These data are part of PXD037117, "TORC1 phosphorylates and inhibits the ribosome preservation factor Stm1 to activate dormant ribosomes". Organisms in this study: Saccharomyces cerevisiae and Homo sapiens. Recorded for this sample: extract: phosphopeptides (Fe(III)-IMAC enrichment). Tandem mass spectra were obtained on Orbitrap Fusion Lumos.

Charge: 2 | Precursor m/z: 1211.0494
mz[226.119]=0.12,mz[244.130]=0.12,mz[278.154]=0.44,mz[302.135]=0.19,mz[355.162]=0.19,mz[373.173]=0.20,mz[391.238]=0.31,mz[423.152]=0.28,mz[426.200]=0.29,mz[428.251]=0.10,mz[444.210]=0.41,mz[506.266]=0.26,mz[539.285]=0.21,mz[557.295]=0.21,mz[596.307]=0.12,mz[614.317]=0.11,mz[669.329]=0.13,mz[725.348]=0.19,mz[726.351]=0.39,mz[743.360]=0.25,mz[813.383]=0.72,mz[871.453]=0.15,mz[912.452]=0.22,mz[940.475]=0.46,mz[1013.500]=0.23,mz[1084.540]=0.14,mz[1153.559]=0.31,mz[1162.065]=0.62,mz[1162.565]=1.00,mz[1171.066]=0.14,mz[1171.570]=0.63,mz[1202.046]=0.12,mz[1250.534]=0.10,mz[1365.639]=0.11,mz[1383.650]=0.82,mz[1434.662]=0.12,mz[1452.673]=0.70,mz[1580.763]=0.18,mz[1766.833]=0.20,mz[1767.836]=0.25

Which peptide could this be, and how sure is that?
AATEALGEKS(+79.97)PDSATVSGYDIMK (prob. 99%)

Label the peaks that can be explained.
precursor-H3PO4++ isotope = 1162.565; y13 = 1383.650; y7 = 813.383; y14-H3PO4 = 1452.673; y11 = 1171.570; precursor-H3PO4++ = 1162.065; b10-H3PO4 = 940.475; y2 = 278.154; b5 = 444.210; y6 = 726.351; y3 = 391.238; y11-H2O = 1153.559; b5-H2O = 426.200; internal-SGYD = 423.152; y4 = 506.266; y17-H3PO4 isotope = 1767.836; b8 = 743.360; y9 = 1013.500; y8 = 912.452; b6-H2O = 539.285; b6 = 557.295; y17-H3PO4 = 1766.833; b4 = 373.173; b4-H2O = 355.162; internal-ATE = 302.135; b8-H2O = 725.348; y15-H3PO4 = 1580.763; b9 = 871.453; y10 = 1084.540; y5 = 669.329; precursor-H2O++ = 1202.046; b7-H2O = 596.307; b3 = 244.130; b3-H2O = 226.119; b7 = 614.317; y13-H2O = 1365.639; b12 = 1250.534; internal-LGEK = 428.251

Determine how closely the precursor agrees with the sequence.
The mass error is +1.0 ppm, as the calculated m/z is 1211.0482.

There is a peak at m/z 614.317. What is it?
The peak at m/z 614.317 is the ion b7, which here means the first 7 residues (AATEALG), charge 1+.